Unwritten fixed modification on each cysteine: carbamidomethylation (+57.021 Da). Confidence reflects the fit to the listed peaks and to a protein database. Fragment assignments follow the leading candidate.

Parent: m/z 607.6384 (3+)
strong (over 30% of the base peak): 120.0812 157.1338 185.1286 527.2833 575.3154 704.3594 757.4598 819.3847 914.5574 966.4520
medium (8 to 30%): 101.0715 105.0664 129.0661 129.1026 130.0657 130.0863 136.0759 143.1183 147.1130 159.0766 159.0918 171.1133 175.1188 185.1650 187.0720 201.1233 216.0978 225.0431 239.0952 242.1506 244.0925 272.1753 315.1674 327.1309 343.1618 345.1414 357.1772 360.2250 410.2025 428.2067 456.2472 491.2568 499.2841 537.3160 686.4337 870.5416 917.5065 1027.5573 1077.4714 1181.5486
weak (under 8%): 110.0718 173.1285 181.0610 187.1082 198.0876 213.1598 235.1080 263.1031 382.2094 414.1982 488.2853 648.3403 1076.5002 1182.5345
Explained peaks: 101.07 (Imm-Q), 120.08 (Imm-F), 129.07 (int. GA), 129.10 (y(1)-H2O), 130.09 (y(1)-NH3), 143.12 (int. LG-CO), 147.11 (y(1)), 157.13 (a(2)), 159.08 (int. AD-CO), 171.11 (int. LG), 173.13 (int. LS-CO), 185.13 (b(2)), 185.17 (int. VL-CO), 187.07 (int. AD), 198.09 (int. SQ-H2O), 201.12 (int. LS), 213.16 (int. VL), 216.10 (int. SQ), 235.11 (int. FD-CO), 242.15 (b(3)), 244.09 (int. GAD), 263.10 (int. FD), 327.13 (int. ESQ-H2O), 343.16 (int. GADV), 345.14 (int. ESQ), 357.18 (int. LGAD), 360.23 (y(3)), 488.29 (y(4)), 527.28 (b(6)), 575.32 (y(5)), 704.36 (y(6)), 819.38 (y(7)), 966.45 (y(8)), 1076.50 (y(9)-H2O), 1181.55 (y(10))
ID: ALGADVLSQFDESQNVK
Confidence: 0.99
Elemental formula: C78H125N21O29; Theoretical neutral mass: 1819.8952 Da; Precursor error: -1.0 ppm; Share of listed intensity explained: 67%; Bond coverage: 11 of 16; From protein: CCT-beta (Tb11.42.0003, Q386W9); Precursor neutral mass: 1819.893 Da; Order not shown by the fragments: A1-L2, A4-V6, S8-Q9, N15-V16

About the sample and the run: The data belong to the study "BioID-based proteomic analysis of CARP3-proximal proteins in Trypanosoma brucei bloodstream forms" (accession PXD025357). Sample organism: Trypanosoma brucei. Cleavage enzyme: trypsin. Analysis was carried out on Q Exactive. These are deconvoluted peaks, so an ion of higher charge, the precursor included, can appear at its 1+ m/z.